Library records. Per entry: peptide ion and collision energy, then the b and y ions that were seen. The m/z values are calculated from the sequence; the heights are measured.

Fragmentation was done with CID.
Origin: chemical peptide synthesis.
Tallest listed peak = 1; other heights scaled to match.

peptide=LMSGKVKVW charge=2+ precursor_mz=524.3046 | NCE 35
205.10 ... 0.29 y1
245.13 ... 0.17 b2
304.17 ... 0.17 y2
330.22 ... 0.01 y5++
332.16 ... 0.05 b3
358.73 ... 0.02 y6++
372.73 ... 0.01 b7++
389.19 ... 0.02 b4
402.24 ... 0.82 y7++
422.26 ... 0.13 b8++
432.26 ... 0.11 y3
467.76 ... 0.47 y8++
517.28 ... 0.04 b5
531.33 ... 0.07 y4
616.35 ... 0.15 b6
659.42 ... 0.05 y5
716.45 ... 0.14 y6
744.44 ... 0.17 b7
803.48 ... 1.00 y7
843.51 ... 0.47 b8
934.52 ... 0.05 y8

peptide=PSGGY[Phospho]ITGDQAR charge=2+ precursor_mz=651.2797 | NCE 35
185.09 ... 0.01 b2
242.11 ... 0.03 b3
246.16 ... 0.09 y2
299.14 ... 0.06 b4
374.21 ... 1.00 y3
489.24 ... 0.18 y4
502.22 ... 0.02 y8++
530.73 ... 0.08 y9++
542.16 ... 0.66 b5
546.26 ... 0.95 y5
559.24 ... 0.16 y10++
602.75 ... 0.51 y11++
647.31 ... 0.19 y6
655.25 ... 0.03 b6
756.30 ... 0.12 b7
760.39 ... 0.74 y7
813.32 ... 0.05 b8
928.34 ... 0.60 b9
1003.42 ... 0.22 y8
1056.40 ... 0.06 b10
1060.45 ... 0.30 y9
1117.47 ... 0.85 y10
1127.44 ... 0.06 b11
1204.50 ... 0.38 y11

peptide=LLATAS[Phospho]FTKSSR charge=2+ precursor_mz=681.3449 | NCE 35
227.18 ... 0.18 b2
262.15 ... 0.08 y2
298.21 ... 0.10 b3
349.18 ... 0.39 y3
363.20 ... 0.03 y6++
399.26 ... 0.14 b4
446.70 ... 0.08 y7++
470.30 ... 0.15 b5
477.28 ... 0.24 y4
482.22 ... 0.01 y8++
507.26 ... 0.08 b9++
532.74 ... 0.33 y9++
550.77 ... 0.04 b10++
568.26 ... 1.00 y10++
578.33 ... 0.33 y5
594.29 ... 0.09 b11++
624.80 ... 0.51 y11++
637.30 ... 0.32 b6
725.39 ... 0.32 y6
784.36 ... 0.02 b7
885.41 ... 0.03 b8
892.39 ... 0.25 y7
963.43 ... 0.18 y8
1013.51 ... 0.10 b9
1064.48 ... 0.10 y9
1100.54 ... 0.06 b10
1135.51 ... 0.12 y10
1187.57 ... 0.04 b11

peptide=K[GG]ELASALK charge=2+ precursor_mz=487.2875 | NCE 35
147.11 ... 0.09 y1
260.20 ... 0.13 y2
331.23 ... 0.11 y3
357.69 ... 0.04 b6++
372.19 ... 0.30 b2
414.23 ... 0.03 b7++
418.27 ... 0.24 y4
556.31 ... 0.14 b4
602.39 ... 1.00 y6
643.34 ... 0.08 b5
714.38 ... 0.13 b6
731.43 ... 0.19 y7
827.46 ... 0.38 b7

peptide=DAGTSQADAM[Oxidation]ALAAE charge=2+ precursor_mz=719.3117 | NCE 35
219.10 ... 0.20 y2
290.13 ... 0.24 y3
345.14 ... 0.09 b4
403.22 ... 0.09 y4
432.17 ... 0.02 b5
474.26 ... 0.16 y5
560.23 ... 0.11 b6
621.29 ... 0.27 y6
631.27 ... 0.24 b7
692.33 ... 0.18 y7
746.30 ... 0.13 b8
807.36 ... 0.13 y8
817.33 ... 0.40 b9
878.39 ... 0.13 y9
964.37 ... 0.22 b10
1006.45 ... 0.04 y10
1035.40 ... 0.20 b11
1093.48 ... 0.49 y11
1148.49 ... 0.84 b12
1219.53 ... 1.00 b13
1290.56 ... 0.11 b14

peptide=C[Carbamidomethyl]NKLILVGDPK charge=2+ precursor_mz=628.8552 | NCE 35
244.17 ... 1.00 y2
258.14 ... 0.03 y5++
314.69 ... 0.03 y6++
359.19 ... 0.06 y3
371.23 ... 0.01 y7++
371.72 ... 0.03 b6++
403.18 ... 0.15 b3
416.21 ... 0.75 y4
427.77 ... 0.05 y8++
507.28 ... 0.08 b9++
515.28 ... 0.29 y5
516.26 ... 0.31 b4
548.84 ... 0.02 y10++
555.80 ... 0.04 b10++
741.45 ... 0.27 y7
742.43 ... 0.18 b6
841.50 ... 0.33 b7
854.53 ... 0.40 y8
898.52 ... 0.05 b8
982.63 ... 0.01 y9
1013.54 ... 0.80 b9
1110.60 ... 0.03 b10

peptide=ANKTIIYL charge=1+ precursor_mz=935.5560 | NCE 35
314.18 ... 0.03 b3
415.23 ... 0.04 b4
521.33 ... 0.02 y4
528.31 ... 0.32 b5
641.40 ... 0.89 b6
750.48 ... 0.07 y6
804.46 ... 1.00 b7

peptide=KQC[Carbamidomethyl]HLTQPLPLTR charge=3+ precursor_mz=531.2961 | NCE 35
175.12 ... 0.05 y1
195.13 ... 0.02 y3++
243.66 ... 0.04 y4++
257.16 ... 0.01 b2
276.17 ... 0.03 y2
277.63 ... 0.01 b4++
300.20 ... 0.02 y5++
334.17 ... 0.05 b5++
348.72 ... 0.15 y6++
384.69 ... 0.13 b6++
389.25 ... 0.02 y3
412.75 ... 0.03 y7++
417.19 ... 0.05 b3
448.72 ... 0.55 b7++
463.28 ... 0.04 y8++
486.30 ... 0.82 y4
497.25 ... 0.15 b8++
519.82 ... 0.21 y9++
554.25 ... 0.57 b4
588.35 ... 0.04 y10++
599.39 ... 0.07 y5
602.32 ... 0.01 b10++
658.86 ... 0.02 b11++
667.33 ... 0.11 b5
668.36 ... 0.09 y11++
696.44 ... 1.00 y6
709.38 ... 0.02 b12++
732.39 ... 0.14 y12++
768.38 ... 0.10 b6
824.50 ... 0.07 y7
896.44 ... 0.13 b7
925.55 ... 0.03 y8

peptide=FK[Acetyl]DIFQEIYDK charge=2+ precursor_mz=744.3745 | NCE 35
262.14 ... 0.04 y2
318.18 ... 0.23 b2
398.20 ... 0.01 y6++
411.21 ... 0.01 b6++
425.20 ... 0.22 y3
433.21 ... 0.28 b3
475.73 ... 0.01 b7++
528.27 ... 0.02 y8++
538.29 ... 0.13 y4
546.29 ... 0.14 b4
585.79 ... 0.02 y9++
613.81 ... 0.06 b9++
667.33 ... 0.14 y5
670.84 ... 0.11 y10++
671.32 ... 0.06 b10++
693.36 ... 0.10 b5
795.39 ... 0.21 y6
821.42 ... 0.07 b6
942.46 ... 0.52 y7
950.46 ... 0.10 b7
1055.54 ... 0.23 y8
1063.55 ... 0.17 b8
1170.57 ... 1.00 y9
1226.61 ... 0.08 b9
1340.67 ... 0.08 y10
1341.64 ... 0.07 b10

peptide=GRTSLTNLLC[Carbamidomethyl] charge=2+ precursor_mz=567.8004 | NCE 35
179.05 ... 0.28 y1
292.13 ... 0.23 y2
405.22 ... 0.06 y3
422.24 ... 0.06 b8++
478.78 ... 0.20 b9++
515.29 ... 0.09 b5
519.26 ... 0.05 y4
539.29 ... 0.06 y9++
616.34 ... 0.08 b6
620.31 ... 0.06 y5
730.38 ... 0.08 b7
843.47 ... 0.33 b8
921.47 ... 0.02 y8
956.55 ... 1.00 b9